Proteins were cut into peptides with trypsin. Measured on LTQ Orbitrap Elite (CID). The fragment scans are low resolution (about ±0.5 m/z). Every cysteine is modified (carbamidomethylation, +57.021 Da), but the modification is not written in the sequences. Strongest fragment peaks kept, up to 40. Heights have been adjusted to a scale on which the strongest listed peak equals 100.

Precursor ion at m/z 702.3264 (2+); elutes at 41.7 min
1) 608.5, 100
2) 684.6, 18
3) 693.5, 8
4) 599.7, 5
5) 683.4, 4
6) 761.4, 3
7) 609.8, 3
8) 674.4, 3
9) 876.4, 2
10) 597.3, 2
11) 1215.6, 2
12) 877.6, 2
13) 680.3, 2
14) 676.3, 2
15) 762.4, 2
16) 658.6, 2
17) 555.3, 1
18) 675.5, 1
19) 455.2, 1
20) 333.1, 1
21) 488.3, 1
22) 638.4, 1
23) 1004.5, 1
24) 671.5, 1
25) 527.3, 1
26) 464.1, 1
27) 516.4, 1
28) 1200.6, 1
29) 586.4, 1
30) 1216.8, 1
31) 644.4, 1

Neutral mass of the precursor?
Mass (neutral) 1402.638 Da, computed as (m/z − 1.00728) × 2.

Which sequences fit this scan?
STPNQDSPLMEGK
Confidence in the match: confident

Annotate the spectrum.
674.4 [y6], 761.4 [y7 +S], 876.4 [y8 +D], 1215.6 [y11 +PNQ], 608.5 [y11++], 693.5 [precursor-H2O++], 675.5 [y6 isotope], 762.4 [y7 isotope], 1216.8 [y11 isotope]

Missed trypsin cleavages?
No, none.

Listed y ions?
y6, y7, y8 and y11.